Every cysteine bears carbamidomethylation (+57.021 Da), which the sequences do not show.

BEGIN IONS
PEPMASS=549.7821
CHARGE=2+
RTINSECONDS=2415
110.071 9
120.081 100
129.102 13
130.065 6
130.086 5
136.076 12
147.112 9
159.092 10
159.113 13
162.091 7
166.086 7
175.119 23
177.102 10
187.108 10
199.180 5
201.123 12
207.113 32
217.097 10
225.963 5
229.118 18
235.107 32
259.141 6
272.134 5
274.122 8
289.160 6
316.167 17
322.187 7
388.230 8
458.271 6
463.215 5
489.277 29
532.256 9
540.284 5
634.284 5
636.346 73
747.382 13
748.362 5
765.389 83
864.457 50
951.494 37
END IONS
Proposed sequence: FSVEFTVNR (99%)
Formula: C50H75N13O15 | Calculated mass: 1097.5506 Da | Error: -0.8 ppm | Share of listed intensity explained: 80% | Backbone bonds with an ion: 8 of 8 | Measured neutral mass: 1097.550 Da | Residues whose order the peaks leave open: none
Fragment matches:
| m/z | ion |
|---|---|
| 175.119 | y1 |
| 289.160 | y2 |
| 388.230 | y3 |
| 489.277 | y4 |
| 636.346 | y5 |
| 765.389 | y6 |
| 864.457 | y7 |
| 951.494 | y8 |
| 235.107 | b2 |
| 463.215 | b4 |
| 272.134 | y2-17 |
| 747.382 | y6-18 |
| 748.362 | y6-17 |
| 217.097 | b2-18 |
| 316.167 | b3-18 |
| 207.113 | a2 |
| 159.113 | internal SV-28 |
| 187.108 | internal SV |
| 201.123 | internal TV |
| 229.118 | internal VE |
| 120.081 | imm F |

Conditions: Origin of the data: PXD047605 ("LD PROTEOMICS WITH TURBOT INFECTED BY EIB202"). Taxonomy: Scophthalmus maximus. Conditions of this sample: material: liver lipid droplets; time: 48 hours post-injection; treatment: PBS injection (control). The peptides come from proteins digested with trypsin. Tandem mass spectra were obtained on Q Exactive HF by means of HCD fragmentation.